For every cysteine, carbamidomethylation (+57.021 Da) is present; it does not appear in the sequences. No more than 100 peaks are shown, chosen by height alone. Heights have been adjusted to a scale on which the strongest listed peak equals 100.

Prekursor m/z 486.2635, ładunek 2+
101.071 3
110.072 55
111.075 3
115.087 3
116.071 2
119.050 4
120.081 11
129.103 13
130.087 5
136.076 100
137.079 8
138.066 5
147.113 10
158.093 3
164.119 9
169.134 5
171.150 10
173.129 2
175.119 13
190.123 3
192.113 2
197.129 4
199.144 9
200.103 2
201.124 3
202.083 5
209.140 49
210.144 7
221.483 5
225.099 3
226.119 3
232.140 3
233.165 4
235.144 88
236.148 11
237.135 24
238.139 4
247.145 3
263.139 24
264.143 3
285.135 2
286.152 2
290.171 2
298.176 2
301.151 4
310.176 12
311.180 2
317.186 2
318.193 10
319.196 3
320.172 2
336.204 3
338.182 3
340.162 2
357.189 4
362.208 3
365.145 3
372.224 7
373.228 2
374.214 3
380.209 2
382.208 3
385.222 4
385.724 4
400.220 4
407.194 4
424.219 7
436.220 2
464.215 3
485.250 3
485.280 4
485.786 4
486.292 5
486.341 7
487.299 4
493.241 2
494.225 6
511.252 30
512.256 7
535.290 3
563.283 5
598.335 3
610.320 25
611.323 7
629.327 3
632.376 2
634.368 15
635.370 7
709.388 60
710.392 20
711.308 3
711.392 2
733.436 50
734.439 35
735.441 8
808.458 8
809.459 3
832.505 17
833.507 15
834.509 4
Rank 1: YVVVSNYK [99%]
Modified residues: none; Error: +0.1 ppm; Bonds covered: 7 of 7; Organism: Homo sapiens
Peak annotations:
* 129.103 = y1-H2O
* 130.087 = y1-NH3
* 136.076 = imm. Y
* 137.079 = imm. Y isotope
* 147.113 = y1
* 171.150 = int(VV-CO)
* 199.144 = int(VV)
* 202.083 = int(SN)
* 235.144 = a2
* 236.148 = a2 isotope
* 263.139 = b2
* 264.143 = b2 isotope
* 301.151 = int(VSN)
* 310.176 = y2
* 311.180 = y2 isotope
* 362.208 = b3
* 365.145 = int(SNY)
* 400.220 = int(VVSN)
* 407.194 = y3-NH3
* 424.219 = y3
* 464.215 = int(VSNY)
* 493.241 = y4-H2O
* 494.225 = y4-NH3
* 511.252 = y4
* 512.256 = y4 isotope
* 610.320 = y5
* 611.323 = y5 isotope
* 709.388 = y6
* 710.392 = y6 isotope
* 711.392 = y6 2nd isotope
* 808.458 = y7
* 809.459 = y7 isotope

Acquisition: The sample was sourced from Homo sapiens. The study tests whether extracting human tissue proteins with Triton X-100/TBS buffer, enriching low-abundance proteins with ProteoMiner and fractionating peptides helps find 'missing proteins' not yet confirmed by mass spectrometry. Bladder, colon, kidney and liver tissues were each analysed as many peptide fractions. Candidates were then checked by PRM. Experimental condition: material: bladder tissue; method: LC-MS/MS, Q Exactive HF. Fragmented using HCD.